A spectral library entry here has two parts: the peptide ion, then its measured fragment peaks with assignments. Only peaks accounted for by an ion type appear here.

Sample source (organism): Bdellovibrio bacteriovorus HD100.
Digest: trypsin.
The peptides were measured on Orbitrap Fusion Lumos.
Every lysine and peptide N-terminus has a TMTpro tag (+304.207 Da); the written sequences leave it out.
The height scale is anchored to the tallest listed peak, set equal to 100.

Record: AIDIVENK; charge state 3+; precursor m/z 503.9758
201.123 / 3 [int. ID-28]
229.118 / 4 [int. ID]
305.214 / 8 [whole tag]
376.251 / 10 [b1]
451.320 / 17 [y1]
489.334 / 6 [b2]
548.336 / 4 [y2-17]
565.362 / 22 [y2]
604.362 / 100 [b3]
676.395 / 5 [y3-18]
677.379 / 5 [y3-17]
689.452 / 4 [a4]
694.404 / 18 [y3]
717.446 / 43 [b4]
816.515 / 6 [b5]
Reliability: 0.99

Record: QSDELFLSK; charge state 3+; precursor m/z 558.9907
120.081 / 40 [immonium F]
203.066 / 1 [int. SD]
233.165 / 8 [int. LF-28]
245.077 / 2 [int. DE]
261.160 / 3 [int. LF]
305.214 / 5 [whole tag]
332.109 / 1 [int. SDE]
390.751 / 2 [y4-18^2]
433.273 / 14 [b1]
451.320 / 30 [y1]
520.299 / 3 [b2]
520.343 / 2 [y2-18]
538.352 / 86 [y2]
633.425 / 3 [y3-18]
635.332 / 27 [b3]
651.436 / 32 [y3]
736.379 / 9 [a4]
764.374 / 100 [b4]
798.504 / 10 [y4]
849.464 / 11 [a5]
859.447 / 2 [b5-18]
877.458 / 62 [b5]
996.532 / 5 [a6]
1024.526 / 14 [b6]
Reliability: 0.99

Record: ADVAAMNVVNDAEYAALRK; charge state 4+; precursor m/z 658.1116
451.317 / 65 [y1]
491.277 / 29 [b2]
513.323 / 14 [y6^2]
613.364 / 26 [y8^2]
661.381 / 58 [b4]
719.386 / 31 [y10-17^2]
727.899 / 73 [y10^2]
732.419 / 100 [b5]
777.435 / 97 [y11^2]
883.984 / 20 [y13^2]
977.497 / 19 [b7]
Reliability: 0.99